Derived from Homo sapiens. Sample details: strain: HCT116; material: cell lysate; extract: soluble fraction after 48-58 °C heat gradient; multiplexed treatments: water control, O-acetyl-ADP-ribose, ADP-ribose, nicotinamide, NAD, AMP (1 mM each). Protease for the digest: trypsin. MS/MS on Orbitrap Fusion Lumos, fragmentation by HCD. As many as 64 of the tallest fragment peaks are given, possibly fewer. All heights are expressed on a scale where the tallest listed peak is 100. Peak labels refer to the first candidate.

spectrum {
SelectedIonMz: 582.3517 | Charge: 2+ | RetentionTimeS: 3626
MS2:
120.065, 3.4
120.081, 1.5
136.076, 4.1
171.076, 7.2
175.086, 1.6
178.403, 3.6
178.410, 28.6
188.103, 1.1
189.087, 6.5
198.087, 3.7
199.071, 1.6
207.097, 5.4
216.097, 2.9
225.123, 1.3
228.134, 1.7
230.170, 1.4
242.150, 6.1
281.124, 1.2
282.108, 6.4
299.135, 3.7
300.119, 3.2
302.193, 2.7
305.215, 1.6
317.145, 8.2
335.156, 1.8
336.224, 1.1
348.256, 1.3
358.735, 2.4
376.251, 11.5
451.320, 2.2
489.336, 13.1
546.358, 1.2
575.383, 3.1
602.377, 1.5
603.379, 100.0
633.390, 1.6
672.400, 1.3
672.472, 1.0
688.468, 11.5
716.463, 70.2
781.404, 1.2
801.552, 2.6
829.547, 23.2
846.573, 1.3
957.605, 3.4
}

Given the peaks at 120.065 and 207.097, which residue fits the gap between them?
The spacing comes out at 87.032. That corresponds to serine (S), residue mass 87.032.

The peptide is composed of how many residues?
8 residues.

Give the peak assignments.
y1 (120.065); QS-CO internal (188.103); y2-H2O (189.087); QS-H2O internal (198.087); y2 (207.097); QS internal (216.097); LN internal (228.134); LQ internal (242.150); whole tag (305.215); y3-H2O (317.145); y3 (335.156); a1 (348.256); b1 (376.251); b2 (489.336); a3 (575.383); b3 (603.379); a4 (688.468); b4 (716.463); a5 (801.552); b5 (829.547); b6 (957.605)

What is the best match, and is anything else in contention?
1. (+304.21)-ALNILQST (0.99)

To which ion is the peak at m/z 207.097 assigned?
Ion: y2. m/z: 207.097. Corresponds to the last 2 residues (ST), charge 1+.